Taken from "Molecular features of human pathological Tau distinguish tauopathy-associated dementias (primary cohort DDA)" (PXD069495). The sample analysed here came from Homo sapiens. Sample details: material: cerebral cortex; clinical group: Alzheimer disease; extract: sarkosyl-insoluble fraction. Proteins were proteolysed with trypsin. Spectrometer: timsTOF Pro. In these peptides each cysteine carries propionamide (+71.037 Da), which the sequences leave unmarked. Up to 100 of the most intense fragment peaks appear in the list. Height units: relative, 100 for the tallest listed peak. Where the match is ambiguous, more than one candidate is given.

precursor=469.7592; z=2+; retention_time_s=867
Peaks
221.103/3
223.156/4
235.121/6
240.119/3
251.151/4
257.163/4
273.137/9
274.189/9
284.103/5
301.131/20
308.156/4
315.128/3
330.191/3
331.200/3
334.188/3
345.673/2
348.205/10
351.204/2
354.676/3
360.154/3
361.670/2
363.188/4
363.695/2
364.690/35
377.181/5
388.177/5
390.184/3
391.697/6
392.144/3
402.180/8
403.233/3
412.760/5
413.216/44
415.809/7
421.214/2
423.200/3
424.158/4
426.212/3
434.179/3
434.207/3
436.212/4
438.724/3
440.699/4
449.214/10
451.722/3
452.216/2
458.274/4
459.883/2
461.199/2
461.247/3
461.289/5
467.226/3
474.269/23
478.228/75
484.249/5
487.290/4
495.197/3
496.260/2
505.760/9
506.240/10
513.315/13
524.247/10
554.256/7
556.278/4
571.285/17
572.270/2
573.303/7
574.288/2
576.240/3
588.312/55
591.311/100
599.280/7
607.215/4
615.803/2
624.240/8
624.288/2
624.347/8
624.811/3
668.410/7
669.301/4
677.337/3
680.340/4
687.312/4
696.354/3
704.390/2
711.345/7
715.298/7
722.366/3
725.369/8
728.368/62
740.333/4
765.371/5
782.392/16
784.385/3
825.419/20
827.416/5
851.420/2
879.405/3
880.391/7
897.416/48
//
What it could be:
1) IPHITSDR (0.99)
Molecular formula: C40H67N13O13; Mass error: +6.1 ppm; Explained intensity: 43%; Cleavages seen: 5 of 7; Protein match: Dihydropyrimidinase-related protein 1 (CRMP1, Q14194); Protein positions: 9-16; Organism: Homo sapiens; Observed mass: 937.504 Da; Order not shown by the fragments: S6-R8
Marked peaks: 377.181 = y3 | 478.228 = y4 | 591.311 = y5 | 728.368 = y6 | 364.690 = y6 2+ | 825.419 = y7 | 413.216 = y7 2+ | 348.205 = b3 | 461.289 = b4 | 360.154 = y3-NH3 | 461.199 = y4-NH3 | 573.303 = y5-H2O | 574.288 = y5-NH3 | 711.345 = y6-NH3 | 330.191 = b3-H2O | 461.247 = precursor-NH3 2+ | 223.156 = int HI-CO | 235.121 = int PH | 251.151 = int HI